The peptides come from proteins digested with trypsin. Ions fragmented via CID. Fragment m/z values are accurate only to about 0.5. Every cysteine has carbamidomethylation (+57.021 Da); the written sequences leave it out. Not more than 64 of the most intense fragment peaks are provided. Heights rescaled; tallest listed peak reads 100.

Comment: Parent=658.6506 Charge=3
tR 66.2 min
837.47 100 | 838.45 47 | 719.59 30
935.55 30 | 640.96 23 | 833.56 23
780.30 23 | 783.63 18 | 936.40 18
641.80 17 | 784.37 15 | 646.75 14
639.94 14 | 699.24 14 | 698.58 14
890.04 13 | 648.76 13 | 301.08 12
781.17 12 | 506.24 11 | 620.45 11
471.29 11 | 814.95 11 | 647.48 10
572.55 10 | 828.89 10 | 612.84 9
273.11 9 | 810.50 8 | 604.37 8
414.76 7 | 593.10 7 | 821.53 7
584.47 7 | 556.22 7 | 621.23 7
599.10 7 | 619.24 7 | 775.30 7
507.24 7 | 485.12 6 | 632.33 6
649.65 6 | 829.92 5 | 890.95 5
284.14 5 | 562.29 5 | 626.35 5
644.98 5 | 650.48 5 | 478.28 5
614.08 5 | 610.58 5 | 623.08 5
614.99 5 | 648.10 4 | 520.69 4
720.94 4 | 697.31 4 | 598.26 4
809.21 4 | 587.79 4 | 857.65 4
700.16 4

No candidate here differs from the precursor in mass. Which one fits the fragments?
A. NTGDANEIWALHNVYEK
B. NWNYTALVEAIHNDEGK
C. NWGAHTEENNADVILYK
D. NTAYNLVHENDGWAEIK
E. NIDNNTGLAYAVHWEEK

Option B. b and y ion matches: 2 for A, 12 for B, 8 for C, 3 for D and 1 for E.

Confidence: 99%
Fragment annotation: [(562.29, "y5"), (699.24, "y6"), (556.22, "y10++"), (612.84, "y11++"), (648.76, "y12++"), (780.30, "y14++"), (837.47, "y15++"), (301.08, "b2"), (821.53, "b14++"), (284.14, "b2-NH3"), (273.11, "a2"), (700.16, "y6 isotope")]